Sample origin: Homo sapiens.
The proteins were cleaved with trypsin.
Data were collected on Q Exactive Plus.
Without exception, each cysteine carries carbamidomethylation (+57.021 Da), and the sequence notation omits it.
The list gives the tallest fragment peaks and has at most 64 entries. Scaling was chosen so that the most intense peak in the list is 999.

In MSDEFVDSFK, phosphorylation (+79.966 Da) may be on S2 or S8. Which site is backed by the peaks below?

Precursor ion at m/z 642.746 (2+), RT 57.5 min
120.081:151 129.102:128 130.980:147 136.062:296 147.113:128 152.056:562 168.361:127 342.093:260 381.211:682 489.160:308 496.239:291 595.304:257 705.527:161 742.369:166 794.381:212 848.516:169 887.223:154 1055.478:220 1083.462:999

The modification sits at S2, so the peptide is MS[+79.9663]DEFVDSFK. y3 at 381.211, y4 at 496.239 and y5 at 595.304 will fit S2 but will not fit S8.

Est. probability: 99%
Assigned peaks: 120.081 is imm F | 129.102 is y1-H2O | 147.113 is y1 | 381.211 is y3 | 496.239 is y4 | 595.304 is y5 | 742.369 is y6 | 1055.478 is y9-H3PO4